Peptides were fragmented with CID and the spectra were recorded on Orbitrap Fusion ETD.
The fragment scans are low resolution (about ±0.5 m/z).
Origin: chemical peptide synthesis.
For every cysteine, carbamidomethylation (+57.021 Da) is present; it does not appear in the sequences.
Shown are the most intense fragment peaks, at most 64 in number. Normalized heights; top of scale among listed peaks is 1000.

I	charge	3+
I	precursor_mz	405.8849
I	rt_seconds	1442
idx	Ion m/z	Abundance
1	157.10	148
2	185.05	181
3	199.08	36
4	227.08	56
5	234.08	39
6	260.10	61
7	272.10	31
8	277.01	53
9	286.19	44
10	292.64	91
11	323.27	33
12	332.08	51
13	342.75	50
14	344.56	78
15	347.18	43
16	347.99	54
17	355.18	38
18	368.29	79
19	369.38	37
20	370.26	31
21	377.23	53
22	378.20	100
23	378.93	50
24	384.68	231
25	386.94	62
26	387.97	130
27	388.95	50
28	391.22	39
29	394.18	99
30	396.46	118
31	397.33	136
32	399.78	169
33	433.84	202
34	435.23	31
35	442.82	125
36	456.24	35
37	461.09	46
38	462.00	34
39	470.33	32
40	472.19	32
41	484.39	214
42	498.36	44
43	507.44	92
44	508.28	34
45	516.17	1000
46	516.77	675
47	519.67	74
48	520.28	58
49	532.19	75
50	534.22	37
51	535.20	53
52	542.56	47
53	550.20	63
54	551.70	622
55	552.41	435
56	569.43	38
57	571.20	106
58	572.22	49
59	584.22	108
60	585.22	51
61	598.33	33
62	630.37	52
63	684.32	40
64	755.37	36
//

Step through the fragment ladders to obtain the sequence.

From precursor m/z 405.8849 and charge 3+, the neutral mass comes to 1214.633 Da.

Beginning at water plus a proton (19.018), read the y ions from the C-terminus:
y2 234.08: +215.06 = a gap that could be K/Q + S, or N + T
y3 347.18: +113.10 = L/I
y4 484.39: +137.21 = H
y5 571.20: +86.81 = S
y6 684.32: +113.12 = L/I
y7 755.37: +71.05 = A
Gap from the last y ion to MH+: 460.27 = a gap (residues unknown)

b series (read from the N-terminus; start 1.007, a proton):
b2 185.05: +184.04 = a gap that could be A + L/I, or P + S
b3 332.08: +147.03 = a gap consistent with F, or M(+15.99)
b4 461.09: +129.01 = E
b5 532.19: +71.10 = A

That gives [184.04][147.03]EALSHL[215.06]; these steps do not settle the rest. Mass does not tell L from I, so L stands for either.

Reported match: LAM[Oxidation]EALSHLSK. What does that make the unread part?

184.04 Da is LA, whose residues add up to 184.121.
147.03 Da is M[Oxidation], whose residues add up to 147.035.
215.06 Da is SK, whose residues add up to 215.127.
Peptide mass: 1214.633 Da (calculated).

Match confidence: confident
Peaks accounted for: {"a2": 157.10, "b2": 185.05, "y2": 234.08, "b3": 332.08, "y3": 347.18, "y7(2+)": 378.20, "y8-H2O(2+)": 433.84, "y8(2+)": 442.82, "b4": 461.09, "y4": 484.39, "y9-H2O(2+)": 507.44, "y9(2+)": 516.17, "b5": 532.19, "y10(2+)": 551.70, "y5": 571.20, "y5+i": 572.22, "y6": 684.32, "y7": 755.37}